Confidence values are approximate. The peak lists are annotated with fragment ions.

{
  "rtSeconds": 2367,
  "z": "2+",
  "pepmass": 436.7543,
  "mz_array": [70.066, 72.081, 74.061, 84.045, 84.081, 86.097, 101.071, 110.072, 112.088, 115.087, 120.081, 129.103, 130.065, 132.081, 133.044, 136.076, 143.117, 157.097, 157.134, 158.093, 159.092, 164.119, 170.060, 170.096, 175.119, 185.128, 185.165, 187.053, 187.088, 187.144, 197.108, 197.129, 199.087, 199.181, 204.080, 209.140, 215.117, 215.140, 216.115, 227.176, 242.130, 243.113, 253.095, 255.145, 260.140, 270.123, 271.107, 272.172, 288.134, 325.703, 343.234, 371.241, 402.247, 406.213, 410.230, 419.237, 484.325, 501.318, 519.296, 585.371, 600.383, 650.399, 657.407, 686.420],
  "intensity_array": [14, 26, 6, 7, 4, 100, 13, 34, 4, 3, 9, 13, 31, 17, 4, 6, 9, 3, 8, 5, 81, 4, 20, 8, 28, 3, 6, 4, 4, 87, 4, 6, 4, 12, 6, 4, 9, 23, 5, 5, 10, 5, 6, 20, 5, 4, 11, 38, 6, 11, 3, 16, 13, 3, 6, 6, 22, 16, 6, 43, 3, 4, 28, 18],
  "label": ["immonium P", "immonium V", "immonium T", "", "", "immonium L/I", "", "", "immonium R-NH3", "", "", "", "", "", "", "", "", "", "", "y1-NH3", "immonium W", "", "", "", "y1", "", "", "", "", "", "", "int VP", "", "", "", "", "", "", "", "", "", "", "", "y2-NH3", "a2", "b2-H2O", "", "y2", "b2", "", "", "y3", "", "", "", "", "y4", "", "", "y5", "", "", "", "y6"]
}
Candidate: WTTLVPR (99%)
Modifications: none; Elemental formula: C41H65N11O10; Error: +2.8 ppm; Cleavages seen: 6 of 6; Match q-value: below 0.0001; Protein match: Probable allantoicase (alc, A0ABY6IEF8); Precursor neutral mass: 871.494 Da; Residues the ladder does not order: none
Likely interfering peptide: TLGVVGLGR/2 at m/z 436.27, with b2 215.140, y4 402.247, y5 501.318, y6 600.383, y7 657.407

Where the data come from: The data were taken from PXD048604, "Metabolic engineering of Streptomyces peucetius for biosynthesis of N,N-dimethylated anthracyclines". Organism(s): Streptomyces peucetius subsp. caesius. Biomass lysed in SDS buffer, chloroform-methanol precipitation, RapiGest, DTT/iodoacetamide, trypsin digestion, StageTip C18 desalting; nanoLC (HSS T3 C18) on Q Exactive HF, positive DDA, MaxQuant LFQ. Protease used: trypsin. Setup: Q Exactive HF, HCD.